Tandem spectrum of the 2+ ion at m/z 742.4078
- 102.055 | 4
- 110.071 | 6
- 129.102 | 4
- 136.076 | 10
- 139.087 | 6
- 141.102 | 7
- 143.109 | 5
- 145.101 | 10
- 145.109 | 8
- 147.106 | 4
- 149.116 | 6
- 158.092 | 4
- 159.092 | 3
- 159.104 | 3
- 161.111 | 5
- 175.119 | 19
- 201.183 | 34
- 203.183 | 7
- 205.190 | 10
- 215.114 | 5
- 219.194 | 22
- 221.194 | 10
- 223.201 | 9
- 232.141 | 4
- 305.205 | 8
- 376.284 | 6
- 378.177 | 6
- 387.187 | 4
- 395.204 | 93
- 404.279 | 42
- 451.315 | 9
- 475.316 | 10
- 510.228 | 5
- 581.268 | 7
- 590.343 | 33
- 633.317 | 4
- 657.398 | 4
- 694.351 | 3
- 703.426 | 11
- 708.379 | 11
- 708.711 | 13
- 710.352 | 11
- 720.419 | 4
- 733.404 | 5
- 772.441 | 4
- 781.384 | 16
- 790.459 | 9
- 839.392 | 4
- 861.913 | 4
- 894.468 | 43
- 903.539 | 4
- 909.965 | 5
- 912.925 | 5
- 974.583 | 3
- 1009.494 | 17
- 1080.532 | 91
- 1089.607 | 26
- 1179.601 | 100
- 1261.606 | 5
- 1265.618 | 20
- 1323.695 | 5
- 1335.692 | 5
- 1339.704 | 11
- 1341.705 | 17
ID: [iTRAQ8plex]-VADISLADYGR
How sure: 99%
Mods: an iTRAQ 8-plex tag on the N-terminus | Error: +1.7 ppm | Explained intensity: 53%
Ions assigned:
136.076 → imm Y
158.092 → y1-NH3
175.119 → y1
215.114 → y2-NH3
232.141 → y2
376.284 → a1
378.177 → y3-NH3
387.187 → int(ADIS)
395.204 → y3
404.279 → b1
475.316 → b2
510.228 → y4
581.268 → y5
590.343 → b3
694.351 → y6
703.426 → b4
733.404 → parent-H2O(2+)
781.384 → y7
790.459 → b5
894.468 → y8
903.539 → b6
974.583 → b7
1009.494 → y9
1080.532 → y10
1089.607 → b8

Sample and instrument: The biological source of the sample is Phaeodactylum tricornutum. MS/MS acquired on LTQ Orbitrap Velos.